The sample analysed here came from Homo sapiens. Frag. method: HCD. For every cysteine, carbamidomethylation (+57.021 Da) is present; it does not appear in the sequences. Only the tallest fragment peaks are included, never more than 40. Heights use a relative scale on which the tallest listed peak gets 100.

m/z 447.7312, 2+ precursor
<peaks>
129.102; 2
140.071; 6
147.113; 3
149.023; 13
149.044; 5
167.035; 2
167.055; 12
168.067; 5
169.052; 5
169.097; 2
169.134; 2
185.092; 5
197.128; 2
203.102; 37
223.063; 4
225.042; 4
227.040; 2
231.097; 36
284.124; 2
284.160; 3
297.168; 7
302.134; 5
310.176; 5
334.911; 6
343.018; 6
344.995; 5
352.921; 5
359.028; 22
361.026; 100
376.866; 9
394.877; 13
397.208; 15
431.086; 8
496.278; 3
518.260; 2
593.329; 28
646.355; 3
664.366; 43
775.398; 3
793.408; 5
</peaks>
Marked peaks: 664.366: y(6), 203.102: a(2), 231.097: b(2), 593.329: y(5), 397.208: y(3), 297.168: y(5)^2, 793.408: y(7), 302.134: b(3), 310.176: y(2), 147.113: y(1), 496.278: y(4), 775.398: y(7)-H2O, 284.160: int(PVS), 646.355: y(6)-H2O, 197.128: int(PV), 284.124: b(3)-H2O, 129.102: y(1)-H2O, 169.134: int(PV-CO), 169.097: int(AP)
Best match: TEAPVSYK - very strong, 99%
Mods: none | Theoretical neutral mass: 893.4494 Da | Precursor error: -1.8 ppm | Share of listed intensity explained: 47% | Cleavages seen: 7 of 7 | Organism: Homo sapiens | Measured neutral mass: 893.448 Da